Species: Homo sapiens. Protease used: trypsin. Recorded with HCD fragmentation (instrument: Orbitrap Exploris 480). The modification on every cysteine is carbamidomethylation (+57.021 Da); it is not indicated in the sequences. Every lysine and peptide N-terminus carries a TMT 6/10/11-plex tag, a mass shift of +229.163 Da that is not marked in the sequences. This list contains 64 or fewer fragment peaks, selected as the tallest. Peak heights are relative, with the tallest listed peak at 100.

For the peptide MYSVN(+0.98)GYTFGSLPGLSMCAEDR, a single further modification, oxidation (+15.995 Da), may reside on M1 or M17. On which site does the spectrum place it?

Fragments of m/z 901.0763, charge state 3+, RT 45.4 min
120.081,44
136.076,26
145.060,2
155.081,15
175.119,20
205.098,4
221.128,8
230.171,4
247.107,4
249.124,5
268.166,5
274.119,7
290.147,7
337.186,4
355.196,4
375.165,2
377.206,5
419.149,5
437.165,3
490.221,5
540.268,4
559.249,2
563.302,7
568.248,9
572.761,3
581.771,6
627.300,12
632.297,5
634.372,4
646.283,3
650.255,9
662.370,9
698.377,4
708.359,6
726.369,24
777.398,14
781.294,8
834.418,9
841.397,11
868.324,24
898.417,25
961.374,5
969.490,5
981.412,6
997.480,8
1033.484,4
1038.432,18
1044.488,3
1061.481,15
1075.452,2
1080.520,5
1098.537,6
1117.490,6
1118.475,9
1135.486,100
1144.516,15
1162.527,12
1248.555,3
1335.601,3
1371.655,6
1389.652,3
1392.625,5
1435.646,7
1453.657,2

Compatible with y7 at 868.324, b6 at 898.417 and y10 at 1135.486: M1. Not compatible: M17. The modified residue is M1: M(+15.99)YSVN(+0.98)GYTFGSLPGLSMCAEDR.

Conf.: 99%
Fragment annotation:
120.081	Imm-F
136.076	Imm-Y
145.060	int. GS
155.081	int. PG
175.119	y1
205.098	int. FG
221.128	int. TF-CO
230.171	whole tag
249.124	int. TF
268.166	int. LPG
290.147	y2
355.196	int. GSLP
377.206	b1
437.165	int. N(+0.98)GYT
490.221	y4
540.268	b2
563.302	b3-CH4SO
568.248	y10++
627.300	b3
650.255	y5
662.370	b4-CH4SO
698.377	a4
708.359	b4-H2O
726.369	b4
777.398	b5-CH4SO
781.294	y6
834.418	b6-CH4SO
841.397	b5
868.324	y7
898.417	b6
981.412	y8
997.480	b7-CH4SO
1033.484	a7
1038.432	y9
1061.481	b7
1135.486	y10
1144.516	b8-H2O
1162.527	b8
1335.601	y12
1389.652	b11-CH4SO
1392.625	y13
1435.646	b11-H2O
1453.657	b11